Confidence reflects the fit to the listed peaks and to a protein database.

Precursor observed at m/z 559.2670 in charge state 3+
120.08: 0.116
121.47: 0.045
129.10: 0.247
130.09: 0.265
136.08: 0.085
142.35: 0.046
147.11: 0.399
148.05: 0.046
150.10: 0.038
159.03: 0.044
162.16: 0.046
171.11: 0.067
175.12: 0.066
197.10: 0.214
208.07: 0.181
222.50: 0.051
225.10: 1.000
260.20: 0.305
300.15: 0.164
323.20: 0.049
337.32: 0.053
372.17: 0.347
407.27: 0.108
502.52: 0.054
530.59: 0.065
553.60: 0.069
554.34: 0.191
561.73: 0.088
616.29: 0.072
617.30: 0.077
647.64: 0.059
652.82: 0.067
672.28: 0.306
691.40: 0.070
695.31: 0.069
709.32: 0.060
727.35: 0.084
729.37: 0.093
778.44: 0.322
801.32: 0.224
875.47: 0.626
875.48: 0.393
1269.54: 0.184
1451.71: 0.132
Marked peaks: 147.11 -> y1 +K | 260.20 -> y2 +I | 407.27 -> y3 +F | 554.34 -> y4 +F | 691.40 -> y5 +H | 778.44 -> y6 +S | 875.48 -> y7 +P | 617.30 -> y10 2+ +DNE | 652.82 -> y11 2+ +A | 1451.71 -> y12 +F | 225.10 -> b2 +SH | 372.17 -> b3 +F | 672.28 -> b6 +ADN | 801.32 -> b7 +E | 561.73 -> b10 2+ +PSH | 1269.54 -> b11 +F | 129.10 -> y1-H2O | 130.09 -> y1-NH3 | 197.10 -> a2 | 553.60 -> parent-NH3 3+ | 616.29 -> int. PSHFF | 120.08 -> imm F
Sequence: SHFADNEPSHFFIK (prob. 0.99)
Mods: none | Formula: C78H106N20O22 | Precursor error: +0.1 ppm | Bond coverage: 11 of 13 | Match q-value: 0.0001 | Protein match: Regulator of chromosome condensation-like (LOC113502558, A0A7E5WGY3) | Residues: 17-30 | Species: Trichoplusia ni | Residues whose order the peaks leave open: S1-H2, D5-N6

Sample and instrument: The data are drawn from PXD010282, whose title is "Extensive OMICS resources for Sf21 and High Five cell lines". The study covers Spodoptera frugiperda and Trichoplusia ni. Proteins were subjected to digestion with trypsin. Processing: isotope clusters collapsed and converted to charge 1; other peaks left as measured.